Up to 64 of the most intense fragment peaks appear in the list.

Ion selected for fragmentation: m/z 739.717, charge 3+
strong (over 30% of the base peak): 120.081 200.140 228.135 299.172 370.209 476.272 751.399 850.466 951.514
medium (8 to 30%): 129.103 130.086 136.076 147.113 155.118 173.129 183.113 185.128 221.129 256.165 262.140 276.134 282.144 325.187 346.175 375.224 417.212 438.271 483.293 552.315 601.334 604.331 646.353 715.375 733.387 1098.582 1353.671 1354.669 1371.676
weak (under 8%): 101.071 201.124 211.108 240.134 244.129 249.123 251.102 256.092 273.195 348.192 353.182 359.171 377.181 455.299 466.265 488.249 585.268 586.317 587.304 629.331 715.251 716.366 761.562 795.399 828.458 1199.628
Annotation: 147.113 [y1 +K], 262.140 [y2 +D], 375.224 [y3 +L], 476.272 [y4 +T], 604.331 [y5 +Q], 751.399 [y6 +F], 850.466 [y7 +V], 951.514 [y8 +T], 1098.582 [y9 +F], 1199.628 [y10 +T], 1371.676 [y12 +GD], 228.135 [b2 +NL], 299.172 [b3 +A], 370.209 [b4 +A], 483.293 [b5 +L], 646.353 [b6 +Y], 733.387 [b7 +S], 129.103 [y1-H2O], 130.086 [y1-NH3], 244.129 [y2-H2O], 586.317 [y5-H2O], 587.304 [y5-NH3], 1353.671 [y12-H2O], 211.108 [b2-NH3], 282.144 [b3-NH3], 353.182 [b4-NH3], 466.265 [b5-NH3], 629.331 [b6-NH3], 715.375 [b7-H2O], 716.366 [b7-NH3], 828.458 [b8-H2O], 200.140 [a2], 455.299 [a5], 173.129 [internal SI-CO], 183.113 [internal SI-H2O], 185.128 [internal LA], 201.124 [internal SI], 221.129 [internal TF-CO], 249.123 [internal TF], 251.102 [internal YS], 256.165 [internal LAA], 276.134 [internal FQ], 348.192 [internal ALY], 359.171 [internal FQT-H2O], 377.181 [internal FQT], 101.071 [immonium Q], 120.081 [immonium F], 136.076 [immonium Y], 1354.669 [y12-H2O+i]
Matches:
1. NLAALYSIGDTFTVFQTLDK (prob. 0.99)
Modifications: none | Chemical formula: C102H157N23O32 | Calculated monoisotopic mass: 2216.1365 Da | Explained intensity: 90% | Cleavages seen: 17 of 19 | Species: Homo sapiens | Order taken from the database: N1-L2, G9-D10

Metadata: Source organism: Homo sapiens. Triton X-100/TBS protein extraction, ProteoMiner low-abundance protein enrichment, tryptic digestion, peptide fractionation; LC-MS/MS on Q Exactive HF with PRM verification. Experimental condition: material: kidney tissue; method: LC-MS/MS, Q Exactive HF. Cleaved with trypsin. Ions fragmented via HCD.